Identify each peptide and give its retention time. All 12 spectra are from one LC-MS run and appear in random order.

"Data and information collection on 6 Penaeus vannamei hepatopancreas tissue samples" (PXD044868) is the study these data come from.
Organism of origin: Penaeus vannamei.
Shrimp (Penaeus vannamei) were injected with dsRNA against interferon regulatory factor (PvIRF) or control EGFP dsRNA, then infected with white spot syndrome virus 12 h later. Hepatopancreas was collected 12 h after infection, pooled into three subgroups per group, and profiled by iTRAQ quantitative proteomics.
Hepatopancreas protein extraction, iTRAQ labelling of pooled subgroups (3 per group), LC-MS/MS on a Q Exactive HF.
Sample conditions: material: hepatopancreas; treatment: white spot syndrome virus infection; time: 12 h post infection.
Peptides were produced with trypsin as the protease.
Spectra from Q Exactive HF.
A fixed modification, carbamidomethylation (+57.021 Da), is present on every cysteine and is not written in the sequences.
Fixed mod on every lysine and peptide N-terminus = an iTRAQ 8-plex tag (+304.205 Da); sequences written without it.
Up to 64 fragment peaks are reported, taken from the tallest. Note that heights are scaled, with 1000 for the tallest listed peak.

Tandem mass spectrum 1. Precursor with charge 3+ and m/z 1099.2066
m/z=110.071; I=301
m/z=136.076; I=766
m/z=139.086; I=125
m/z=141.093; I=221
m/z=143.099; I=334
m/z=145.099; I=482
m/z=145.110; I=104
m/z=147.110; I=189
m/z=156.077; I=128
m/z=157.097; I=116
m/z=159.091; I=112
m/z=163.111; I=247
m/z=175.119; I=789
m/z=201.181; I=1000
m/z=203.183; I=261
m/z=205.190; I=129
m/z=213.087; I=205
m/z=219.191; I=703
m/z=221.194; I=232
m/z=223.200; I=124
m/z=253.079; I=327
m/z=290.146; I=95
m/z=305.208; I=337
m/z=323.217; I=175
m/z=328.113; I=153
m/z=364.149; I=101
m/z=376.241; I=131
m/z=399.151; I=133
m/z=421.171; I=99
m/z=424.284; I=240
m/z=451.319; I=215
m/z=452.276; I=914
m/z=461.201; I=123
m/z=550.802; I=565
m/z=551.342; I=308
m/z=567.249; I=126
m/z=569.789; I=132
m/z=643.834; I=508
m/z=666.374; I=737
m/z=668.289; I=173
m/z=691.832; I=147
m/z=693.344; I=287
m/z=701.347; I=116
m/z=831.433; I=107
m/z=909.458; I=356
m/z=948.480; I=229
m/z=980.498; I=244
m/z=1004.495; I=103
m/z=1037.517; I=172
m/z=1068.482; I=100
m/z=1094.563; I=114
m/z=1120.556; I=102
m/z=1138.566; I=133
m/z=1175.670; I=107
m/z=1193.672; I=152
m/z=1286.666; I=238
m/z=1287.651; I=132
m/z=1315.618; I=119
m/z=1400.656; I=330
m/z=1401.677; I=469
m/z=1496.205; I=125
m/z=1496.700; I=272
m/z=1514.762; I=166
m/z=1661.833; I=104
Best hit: FVDGGEAGTFDYAFIDADKTNYDR, 0.99
Annotated peaks: {"b1": 452.276, "y1": 175.119, "immonium Y": 136.076, "b3": 666.374, "y6++": 550.802, "y8++": 643.834, "y9": 1401.677, "b6": 909.458, "b11": 1400.656, "b2": 551.342, "b7": 980.498, "a1": 424.284, "y8": 1286.666, "y13++": 948.480, "y5": 668.289, "b8": 1037.517, "y10": 1514.762, "b9": 1138.566, "y4": 567.249, "y21++": 1315.618, "y9++": 701.347, "y11++": 831.433, "y11": 1661.833, "b9-H2O": 1120.556, "int(TFD)": 364.149, "int(GTFD)": 421.171, "y2": 290.146}
Retention time: 50.2 min

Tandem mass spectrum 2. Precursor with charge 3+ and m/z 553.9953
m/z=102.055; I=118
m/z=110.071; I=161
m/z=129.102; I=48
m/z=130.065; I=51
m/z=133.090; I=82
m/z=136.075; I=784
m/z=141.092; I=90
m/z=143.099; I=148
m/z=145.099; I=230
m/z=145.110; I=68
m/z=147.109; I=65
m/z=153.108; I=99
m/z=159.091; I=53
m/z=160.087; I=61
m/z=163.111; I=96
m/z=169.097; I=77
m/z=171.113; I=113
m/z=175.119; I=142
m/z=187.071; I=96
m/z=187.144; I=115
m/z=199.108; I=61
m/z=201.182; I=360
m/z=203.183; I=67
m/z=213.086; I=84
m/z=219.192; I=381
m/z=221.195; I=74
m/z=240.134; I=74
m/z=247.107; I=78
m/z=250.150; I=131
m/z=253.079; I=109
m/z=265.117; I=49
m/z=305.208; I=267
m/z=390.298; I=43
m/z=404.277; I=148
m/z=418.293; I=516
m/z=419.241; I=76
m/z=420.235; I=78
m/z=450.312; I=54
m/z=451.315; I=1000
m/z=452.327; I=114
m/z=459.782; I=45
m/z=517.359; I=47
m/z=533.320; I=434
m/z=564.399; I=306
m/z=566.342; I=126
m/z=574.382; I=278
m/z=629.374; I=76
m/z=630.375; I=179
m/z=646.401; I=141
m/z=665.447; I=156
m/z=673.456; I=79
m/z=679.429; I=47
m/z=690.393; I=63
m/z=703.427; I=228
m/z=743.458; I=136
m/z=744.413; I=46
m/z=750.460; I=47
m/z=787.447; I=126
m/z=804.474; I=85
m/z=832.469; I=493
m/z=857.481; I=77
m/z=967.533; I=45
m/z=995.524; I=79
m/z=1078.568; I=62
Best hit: LDLGEYTIK, 0.99
Annotated peaks: {"y1": 451.315, "immonium Y": 136.075, "b1": 418.293, "b5": 832.469, "b2": 533.320, "y2": 564.399, "cleaved tag": 305.208, "b4": 703.427, "y3": 665.447, "b3": 646.401, "immonium E": 102.055, "int(LG)": 171.113, "int(GE)": 187.071, "a5": 804.474, "b6": 995.524, "int(YT-H2O)": 247.107, "b7-H2O": 1078.568, "int(YT)": 265.117, "a6": 967.533, "a1": 390.298}
Retention time: 45.2 min

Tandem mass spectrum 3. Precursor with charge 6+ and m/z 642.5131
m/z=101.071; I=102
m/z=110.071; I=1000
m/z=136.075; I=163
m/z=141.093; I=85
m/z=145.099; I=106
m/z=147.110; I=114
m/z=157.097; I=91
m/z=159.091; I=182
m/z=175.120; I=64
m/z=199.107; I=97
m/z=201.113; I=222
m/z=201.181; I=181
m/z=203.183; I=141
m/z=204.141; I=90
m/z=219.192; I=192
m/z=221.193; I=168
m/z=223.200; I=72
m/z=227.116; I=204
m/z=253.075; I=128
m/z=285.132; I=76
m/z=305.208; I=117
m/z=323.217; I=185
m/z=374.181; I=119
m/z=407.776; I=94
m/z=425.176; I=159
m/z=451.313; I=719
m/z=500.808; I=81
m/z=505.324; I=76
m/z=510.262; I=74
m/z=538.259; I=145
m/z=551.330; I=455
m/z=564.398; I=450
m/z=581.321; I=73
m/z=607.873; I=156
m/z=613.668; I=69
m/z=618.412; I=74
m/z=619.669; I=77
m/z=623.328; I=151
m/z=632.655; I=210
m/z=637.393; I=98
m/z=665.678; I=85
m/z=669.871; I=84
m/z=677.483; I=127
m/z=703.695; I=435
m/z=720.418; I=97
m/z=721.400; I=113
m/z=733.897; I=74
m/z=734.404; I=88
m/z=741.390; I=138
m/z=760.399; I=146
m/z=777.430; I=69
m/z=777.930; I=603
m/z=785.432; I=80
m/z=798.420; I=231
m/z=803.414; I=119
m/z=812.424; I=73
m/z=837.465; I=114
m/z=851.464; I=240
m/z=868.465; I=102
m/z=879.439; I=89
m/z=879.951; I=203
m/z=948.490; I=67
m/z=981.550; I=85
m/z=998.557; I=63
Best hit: FEPIRDYLQEYHVNLGQNDITADHIIK, 0.99
Annotated peaks: {"immonium H": 110.071, "y1": 451.313, "y11-NH3++": 777.930, "y7++": 551.330, "y2": 564.398, "b14+++": 703.695, "b10++": 798.420, "b12+++": 632.655, "b11++": 879.951, "immonium Y": 136.075, "int(TADH)": 425.176, "y8++": 607.873, "b16+++": 760.399, "b15+++": 741.390, "y3": 677.483, "immonium Q": 101.071, "y4++": 407.776, "b19+++": 879.439, "b9++ 13C": 734.404, "b13+++": 665.678, "b8++": 669.871, "y6++": 500.808, "b9++": 733.897, "b2": 581.321, "y11-H2O++": 777.430, "b12++": 948.490}
Retention time: 53.2 min

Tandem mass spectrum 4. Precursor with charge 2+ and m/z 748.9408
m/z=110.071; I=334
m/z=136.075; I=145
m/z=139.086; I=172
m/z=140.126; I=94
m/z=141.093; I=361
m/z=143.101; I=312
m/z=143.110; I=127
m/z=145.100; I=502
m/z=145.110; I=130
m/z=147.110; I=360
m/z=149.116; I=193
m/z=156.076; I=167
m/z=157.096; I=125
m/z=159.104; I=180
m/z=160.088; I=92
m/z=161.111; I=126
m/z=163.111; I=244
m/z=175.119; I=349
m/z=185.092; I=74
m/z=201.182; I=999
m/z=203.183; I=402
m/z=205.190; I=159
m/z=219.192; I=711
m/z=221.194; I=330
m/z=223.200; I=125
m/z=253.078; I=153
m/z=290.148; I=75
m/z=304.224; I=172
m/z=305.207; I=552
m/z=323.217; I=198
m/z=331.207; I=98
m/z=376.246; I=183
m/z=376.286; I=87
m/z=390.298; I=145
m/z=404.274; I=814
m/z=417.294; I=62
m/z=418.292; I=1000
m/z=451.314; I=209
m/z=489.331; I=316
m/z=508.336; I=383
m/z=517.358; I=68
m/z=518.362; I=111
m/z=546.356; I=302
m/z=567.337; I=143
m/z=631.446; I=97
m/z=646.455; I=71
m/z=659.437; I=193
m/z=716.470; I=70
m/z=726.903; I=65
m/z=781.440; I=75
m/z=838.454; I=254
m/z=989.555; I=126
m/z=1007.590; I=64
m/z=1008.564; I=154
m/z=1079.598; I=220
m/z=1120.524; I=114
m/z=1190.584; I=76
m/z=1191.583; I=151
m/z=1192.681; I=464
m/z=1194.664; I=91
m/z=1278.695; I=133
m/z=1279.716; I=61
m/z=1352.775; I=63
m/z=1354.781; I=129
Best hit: LAGIGGTDGK, 0.90
Annotated peaks: {"b1": 418.292, "y2": 508.336, "b2": 489.331, "b3": 546.356, "y6": 838.454, "y9": 1079.598, "y1": 451.314, "b4": 659.437, "y8": 1008.564, "a1": 390.298, "b8": 989.555, "a3": 518.362, "a4": 631.446, "y5": 781.440, "b5": 716.470}
Retention time: 32.7 min

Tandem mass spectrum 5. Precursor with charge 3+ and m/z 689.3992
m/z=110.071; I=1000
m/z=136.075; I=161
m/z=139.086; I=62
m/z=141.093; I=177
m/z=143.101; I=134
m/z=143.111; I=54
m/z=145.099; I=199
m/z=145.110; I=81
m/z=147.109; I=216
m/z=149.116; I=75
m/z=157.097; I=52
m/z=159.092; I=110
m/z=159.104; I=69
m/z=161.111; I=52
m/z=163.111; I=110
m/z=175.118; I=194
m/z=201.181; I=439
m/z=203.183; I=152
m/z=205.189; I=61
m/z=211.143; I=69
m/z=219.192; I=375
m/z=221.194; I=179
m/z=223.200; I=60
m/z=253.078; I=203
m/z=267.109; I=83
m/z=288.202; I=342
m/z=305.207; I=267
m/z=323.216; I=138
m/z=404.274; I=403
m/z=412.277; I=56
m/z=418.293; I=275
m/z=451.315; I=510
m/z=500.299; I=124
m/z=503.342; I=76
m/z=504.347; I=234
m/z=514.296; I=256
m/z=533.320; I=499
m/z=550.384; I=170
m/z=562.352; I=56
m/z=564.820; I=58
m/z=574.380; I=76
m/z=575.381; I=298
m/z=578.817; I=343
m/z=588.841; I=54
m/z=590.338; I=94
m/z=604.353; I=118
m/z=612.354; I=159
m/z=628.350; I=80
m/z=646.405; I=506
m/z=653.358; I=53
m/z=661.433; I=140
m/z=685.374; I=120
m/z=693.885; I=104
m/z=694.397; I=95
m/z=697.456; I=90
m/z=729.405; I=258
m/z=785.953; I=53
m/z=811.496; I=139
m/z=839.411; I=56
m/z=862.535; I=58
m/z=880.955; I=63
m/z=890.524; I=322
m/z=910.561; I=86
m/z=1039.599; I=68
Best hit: LDIPFHEVNFVK, 0.99
Annotated peaks: {"immonium H": 110.071, "y1": 451.315, "b3": 646.405, "b2": 533.320, "b7++": 578.817, "b5": 890.524, "b1": 418.293, "b6++": 514.296, "y2": 550.384, "y4": 811.496, "b9++": 685.374, "y3": 697.456, "y5": 910.561, "int(HE)": 267.109, "b8++": 628.350, "int(IP)": 211.143, "y6": 1039.599, "a5": 862.535, "y7++": 588.841, "y8-H2O++": 653.358}
Retention time: 49.0 min

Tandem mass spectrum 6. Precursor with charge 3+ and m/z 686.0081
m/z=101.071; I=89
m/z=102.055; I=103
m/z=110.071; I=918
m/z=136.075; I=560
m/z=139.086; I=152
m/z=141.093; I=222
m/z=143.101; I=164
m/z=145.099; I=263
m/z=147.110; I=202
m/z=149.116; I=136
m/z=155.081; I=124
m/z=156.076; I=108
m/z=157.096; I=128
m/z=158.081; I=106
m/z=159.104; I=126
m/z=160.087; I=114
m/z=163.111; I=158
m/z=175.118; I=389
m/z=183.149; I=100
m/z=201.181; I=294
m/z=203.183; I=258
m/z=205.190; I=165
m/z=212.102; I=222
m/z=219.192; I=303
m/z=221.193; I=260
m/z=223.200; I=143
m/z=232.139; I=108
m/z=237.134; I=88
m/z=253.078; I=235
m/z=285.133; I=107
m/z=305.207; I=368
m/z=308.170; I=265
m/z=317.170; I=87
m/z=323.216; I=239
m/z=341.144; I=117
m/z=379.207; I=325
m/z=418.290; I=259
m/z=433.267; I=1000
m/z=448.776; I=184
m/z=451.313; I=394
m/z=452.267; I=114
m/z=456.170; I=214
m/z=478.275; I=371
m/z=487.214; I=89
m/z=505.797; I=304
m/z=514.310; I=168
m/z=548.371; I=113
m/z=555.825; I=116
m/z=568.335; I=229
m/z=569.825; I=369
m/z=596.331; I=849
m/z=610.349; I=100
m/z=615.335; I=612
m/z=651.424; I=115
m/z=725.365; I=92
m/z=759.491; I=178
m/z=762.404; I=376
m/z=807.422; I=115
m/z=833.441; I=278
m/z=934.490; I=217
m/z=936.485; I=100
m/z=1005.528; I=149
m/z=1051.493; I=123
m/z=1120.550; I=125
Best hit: QYPNEDATAFHVFGR, 0.99
Annotated peaks: {"b1": 433.267, "immonium H": 110.071, "b2": 596.331, "y5": 615.335, "immonium Y": 136.075, "y1": 175.118, "y6": 762.404, "y4": 478.275, "y3": 379.207, "y7": 833.441, "y5++": 308.170, "a2": 568.335, "int(PN)": 212.102, "y8": 934.490, "int(PNED)": 456.170, "y9": 1005.528, "y10": 1120.550, "b6": 1051.493, "int(PNE)": 341.144, "b4": 807.422, "y2": 232.139, "int(FH)": 285.133, "immonium E": 102.055, "b5": 936.485, "immonium Q": 101.071, "int(HV)": 237.134}
Retention time: 40.8 min

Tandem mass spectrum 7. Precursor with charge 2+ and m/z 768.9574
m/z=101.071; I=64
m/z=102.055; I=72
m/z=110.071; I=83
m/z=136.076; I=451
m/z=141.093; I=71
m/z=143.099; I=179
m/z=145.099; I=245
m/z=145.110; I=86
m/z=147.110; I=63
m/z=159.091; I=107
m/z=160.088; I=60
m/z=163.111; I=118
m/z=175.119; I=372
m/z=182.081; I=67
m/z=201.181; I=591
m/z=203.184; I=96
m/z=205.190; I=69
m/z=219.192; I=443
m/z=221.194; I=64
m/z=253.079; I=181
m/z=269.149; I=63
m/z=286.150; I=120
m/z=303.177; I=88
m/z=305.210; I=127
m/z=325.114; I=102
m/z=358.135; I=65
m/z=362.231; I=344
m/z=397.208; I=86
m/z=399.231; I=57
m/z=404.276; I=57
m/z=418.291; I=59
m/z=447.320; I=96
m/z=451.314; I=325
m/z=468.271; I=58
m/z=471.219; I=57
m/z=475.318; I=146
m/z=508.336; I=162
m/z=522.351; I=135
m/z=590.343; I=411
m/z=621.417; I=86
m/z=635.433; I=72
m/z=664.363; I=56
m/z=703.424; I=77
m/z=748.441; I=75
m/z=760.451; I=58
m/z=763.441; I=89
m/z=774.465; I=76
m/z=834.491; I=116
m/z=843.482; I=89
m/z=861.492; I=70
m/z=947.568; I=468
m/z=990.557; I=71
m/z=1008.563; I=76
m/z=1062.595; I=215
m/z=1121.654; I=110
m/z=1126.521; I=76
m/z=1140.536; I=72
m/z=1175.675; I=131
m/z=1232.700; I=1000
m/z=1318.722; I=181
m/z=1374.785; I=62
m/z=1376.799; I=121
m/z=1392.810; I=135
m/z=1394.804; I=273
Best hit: GLDLASFLIQR, 0.99
Annotated peaks: {"y8": 947.568, "b3": 590.343, "y1": 175.119, "b1": 362.231, "y9": 1062.595, "b2": 475.318, "y10": 1175.675, "cleaved tag": 305.210, "y2-NH3": 286.150, "y7": 834.491, "b8": 1121.654, "a2": 447.320, "y6": 763.441, "b6-H2O": 843.482, "y2": 303.177, "b4": 703.424, "b5": 774.465, "b7": 1008.563, "b7-H2O": 990.557, "b6": 861.492, "immonium Q": 101.071, "prec-NH3++": 760.451, "y3-NH3": 399.231}
Retention time: 55.5 min

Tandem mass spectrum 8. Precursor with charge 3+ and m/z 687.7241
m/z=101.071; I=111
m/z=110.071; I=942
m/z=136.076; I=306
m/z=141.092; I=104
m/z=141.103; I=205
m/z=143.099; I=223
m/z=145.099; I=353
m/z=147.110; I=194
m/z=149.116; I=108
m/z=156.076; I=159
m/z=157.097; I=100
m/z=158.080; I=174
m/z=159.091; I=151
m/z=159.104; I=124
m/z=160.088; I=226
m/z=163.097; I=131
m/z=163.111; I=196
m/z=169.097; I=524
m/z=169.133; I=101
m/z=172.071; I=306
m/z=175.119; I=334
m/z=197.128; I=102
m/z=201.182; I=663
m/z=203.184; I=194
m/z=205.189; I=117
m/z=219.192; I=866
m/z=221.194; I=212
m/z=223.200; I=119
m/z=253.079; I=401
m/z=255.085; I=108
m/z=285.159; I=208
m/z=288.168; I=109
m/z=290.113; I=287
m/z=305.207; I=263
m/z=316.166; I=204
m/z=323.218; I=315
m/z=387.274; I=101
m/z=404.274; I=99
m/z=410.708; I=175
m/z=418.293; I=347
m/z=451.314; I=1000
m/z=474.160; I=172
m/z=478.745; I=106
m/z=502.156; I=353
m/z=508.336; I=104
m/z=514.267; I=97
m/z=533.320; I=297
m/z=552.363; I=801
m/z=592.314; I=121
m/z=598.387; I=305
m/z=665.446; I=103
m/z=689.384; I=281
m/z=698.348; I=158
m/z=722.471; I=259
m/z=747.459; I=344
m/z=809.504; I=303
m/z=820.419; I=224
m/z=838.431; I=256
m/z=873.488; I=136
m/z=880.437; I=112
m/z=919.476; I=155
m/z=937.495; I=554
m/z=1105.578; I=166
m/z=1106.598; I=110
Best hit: IDM[Oxidation]GTVPAFSGLTK, 0.99
Annotated peaks: {"y1": 451.314, "y2": 552.363, "b6": 937.495, "b1": 418.293, "y5": 809.504, "b2": 533.320, "y4": 722.471, "b5": 838.431, "b5-H2O": 820.419, "int(PAF)": 316.166, "b8": 1105.578, "b6-H2O": 919.476, "b6-CH4SO": 873.488, "y3": 665.446}
Retention time: 44.0 min

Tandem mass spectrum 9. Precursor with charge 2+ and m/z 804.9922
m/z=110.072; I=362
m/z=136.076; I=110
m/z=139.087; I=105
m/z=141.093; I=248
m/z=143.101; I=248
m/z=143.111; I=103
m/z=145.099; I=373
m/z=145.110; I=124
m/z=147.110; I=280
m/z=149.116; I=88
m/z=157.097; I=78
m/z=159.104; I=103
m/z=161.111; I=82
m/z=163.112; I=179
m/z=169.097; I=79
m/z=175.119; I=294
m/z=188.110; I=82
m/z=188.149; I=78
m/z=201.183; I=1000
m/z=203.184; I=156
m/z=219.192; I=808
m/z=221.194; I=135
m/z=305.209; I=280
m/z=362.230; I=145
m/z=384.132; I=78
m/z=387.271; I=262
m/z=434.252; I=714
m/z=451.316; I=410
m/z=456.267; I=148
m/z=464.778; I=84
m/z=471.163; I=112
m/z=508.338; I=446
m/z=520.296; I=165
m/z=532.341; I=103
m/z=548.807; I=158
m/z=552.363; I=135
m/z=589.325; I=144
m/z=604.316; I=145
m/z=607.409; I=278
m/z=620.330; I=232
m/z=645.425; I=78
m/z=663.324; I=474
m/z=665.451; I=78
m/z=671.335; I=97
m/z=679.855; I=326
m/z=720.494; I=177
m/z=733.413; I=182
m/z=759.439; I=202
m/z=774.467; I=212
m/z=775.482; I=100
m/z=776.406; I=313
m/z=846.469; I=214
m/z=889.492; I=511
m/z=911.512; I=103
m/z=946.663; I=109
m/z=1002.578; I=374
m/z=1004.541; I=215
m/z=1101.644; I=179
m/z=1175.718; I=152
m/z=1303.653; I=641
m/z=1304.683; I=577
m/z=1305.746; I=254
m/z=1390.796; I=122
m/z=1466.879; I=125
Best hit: EGGDLLIVGK, 0.99
Annotated peaks: {"b1": 434.252, "b6": 889.492, "b4": 663.324, "y2": 508.338, "y1": 451.316, "b7": 1002.578, "b5": 776.406, "y3": 607.409, "b8": 1101.644, "y4": 720.494, "a3": 520.296, "y9": 1175.718, "y6": 946.663}
Retention time: 40.0 min

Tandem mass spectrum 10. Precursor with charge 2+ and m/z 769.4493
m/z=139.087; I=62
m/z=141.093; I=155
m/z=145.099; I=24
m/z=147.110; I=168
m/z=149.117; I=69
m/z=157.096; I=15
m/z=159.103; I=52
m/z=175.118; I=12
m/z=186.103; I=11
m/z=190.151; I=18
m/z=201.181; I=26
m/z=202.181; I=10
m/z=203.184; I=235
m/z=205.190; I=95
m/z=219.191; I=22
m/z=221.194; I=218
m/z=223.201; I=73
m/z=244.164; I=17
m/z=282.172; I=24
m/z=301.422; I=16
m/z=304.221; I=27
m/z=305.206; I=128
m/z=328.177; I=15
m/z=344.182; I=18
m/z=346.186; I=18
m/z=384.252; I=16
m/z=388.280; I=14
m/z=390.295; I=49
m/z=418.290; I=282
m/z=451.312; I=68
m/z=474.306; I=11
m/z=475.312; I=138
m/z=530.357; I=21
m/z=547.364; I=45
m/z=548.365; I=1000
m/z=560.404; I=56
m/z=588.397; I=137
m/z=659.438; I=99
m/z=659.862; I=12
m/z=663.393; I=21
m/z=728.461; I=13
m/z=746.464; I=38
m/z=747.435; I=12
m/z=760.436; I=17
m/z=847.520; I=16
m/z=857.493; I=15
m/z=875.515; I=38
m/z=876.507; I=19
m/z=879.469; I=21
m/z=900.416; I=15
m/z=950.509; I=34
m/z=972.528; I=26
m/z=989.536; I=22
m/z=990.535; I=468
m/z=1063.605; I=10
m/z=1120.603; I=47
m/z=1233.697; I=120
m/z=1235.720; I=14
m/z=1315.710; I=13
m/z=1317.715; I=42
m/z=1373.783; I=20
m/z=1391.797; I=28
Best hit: LGLASEDPK, 0.99
Annotated peaks: {"y2": 548.365, "b7": 990.535, "b1": 418.290, "b2": 475.312, "b3": 588.397, "b4": 659.438, "y1": 451.312, "a3": 560.404, "a1": 390.295, "y8": 1120.603, "b5": 746.464, "b6": 875.515, "y6": 950.509, "b7-H2O": 972.528, "y5": 879.469, "y2-H2O": 530.357, "y3": 663.393, "prec-H2O++": 760.436, "b6-H2O": 857.493, "b5-H2O": 728.461, "y7": 1063.605}
Retention time: 34.0 min

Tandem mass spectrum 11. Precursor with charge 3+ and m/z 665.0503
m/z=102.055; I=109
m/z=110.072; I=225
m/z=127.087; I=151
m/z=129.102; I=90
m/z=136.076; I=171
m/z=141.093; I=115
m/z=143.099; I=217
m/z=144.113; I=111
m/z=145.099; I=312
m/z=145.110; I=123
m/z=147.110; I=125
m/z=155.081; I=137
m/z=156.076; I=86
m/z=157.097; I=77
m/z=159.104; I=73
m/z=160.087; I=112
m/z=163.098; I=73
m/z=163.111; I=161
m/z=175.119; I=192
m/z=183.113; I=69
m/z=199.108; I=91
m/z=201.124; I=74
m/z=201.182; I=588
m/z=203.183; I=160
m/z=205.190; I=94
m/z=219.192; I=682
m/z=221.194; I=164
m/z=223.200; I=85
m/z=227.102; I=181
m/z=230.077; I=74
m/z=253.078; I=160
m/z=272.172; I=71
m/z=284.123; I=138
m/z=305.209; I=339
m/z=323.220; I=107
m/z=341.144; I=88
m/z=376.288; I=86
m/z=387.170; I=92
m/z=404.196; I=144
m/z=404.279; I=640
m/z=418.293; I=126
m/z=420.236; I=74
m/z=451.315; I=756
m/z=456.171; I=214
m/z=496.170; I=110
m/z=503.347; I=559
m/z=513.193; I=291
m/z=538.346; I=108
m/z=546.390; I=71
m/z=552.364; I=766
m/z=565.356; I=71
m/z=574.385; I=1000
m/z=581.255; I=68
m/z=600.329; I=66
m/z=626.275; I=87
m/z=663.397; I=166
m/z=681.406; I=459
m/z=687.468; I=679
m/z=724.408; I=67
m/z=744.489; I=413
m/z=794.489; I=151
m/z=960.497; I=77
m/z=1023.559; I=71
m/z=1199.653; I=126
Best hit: VVAIGPENDLETK, 0.99
Annotated peaks: {"b3": 574.385, "y2": 552.364, "y1": 451.315, "b4": 687.468, "b1": 404.279, "b2": 503.347, "y3": 681.406, "b5": 744.489, "cleaved tag": 305.209, "int(PEND)": 456.171, "int(PE)": 227.102, "y3-H2O": 663.397, "int(GP-CO)": 127.087, "y4": 794.489, "int(GPE)": 284.123, "int(GP)": 155.081, "b9": 1199.653, "immonium E": 102.055, "int(PE-CO)": 199.108, "int(PEN)": 341.144, "a1": 376.288, "int(ND)": 230.077, "y6": 1023.559, "a3": 546.390}
Retention time: 39.0 min

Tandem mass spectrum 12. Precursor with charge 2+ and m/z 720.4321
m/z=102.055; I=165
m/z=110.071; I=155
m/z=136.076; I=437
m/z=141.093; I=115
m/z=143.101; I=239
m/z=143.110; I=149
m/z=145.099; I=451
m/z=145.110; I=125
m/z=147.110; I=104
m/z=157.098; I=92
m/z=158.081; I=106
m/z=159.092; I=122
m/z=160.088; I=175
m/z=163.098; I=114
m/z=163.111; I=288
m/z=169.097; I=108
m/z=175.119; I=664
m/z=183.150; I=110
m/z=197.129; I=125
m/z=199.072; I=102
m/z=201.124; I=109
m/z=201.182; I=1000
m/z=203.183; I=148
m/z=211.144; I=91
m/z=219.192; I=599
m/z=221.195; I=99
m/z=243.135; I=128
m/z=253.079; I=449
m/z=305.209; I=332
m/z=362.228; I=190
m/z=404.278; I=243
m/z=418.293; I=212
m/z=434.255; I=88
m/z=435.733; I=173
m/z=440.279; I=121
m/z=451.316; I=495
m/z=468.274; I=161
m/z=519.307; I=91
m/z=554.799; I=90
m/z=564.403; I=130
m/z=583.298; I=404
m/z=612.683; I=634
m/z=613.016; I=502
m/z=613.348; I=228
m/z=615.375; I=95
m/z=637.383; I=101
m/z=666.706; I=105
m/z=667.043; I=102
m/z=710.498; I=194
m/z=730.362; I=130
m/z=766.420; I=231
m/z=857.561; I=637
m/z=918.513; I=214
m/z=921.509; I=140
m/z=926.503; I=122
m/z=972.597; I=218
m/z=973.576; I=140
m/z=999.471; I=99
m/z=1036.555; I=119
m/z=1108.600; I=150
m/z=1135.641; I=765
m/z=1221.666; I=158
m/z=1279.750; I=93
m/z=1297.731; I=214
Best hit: YDFPVILIR, 0.98
Annotated peaks: {"y1": 175.119, "y7": 857.561, "immonium Y": 136.076, "b2": 583.298, "y8": 972.597, "y6": 710.498, "b1": 468.274, "b3": 730.362, "b5": 926.503, "a1": 440.279}
Retention time: 54.4 min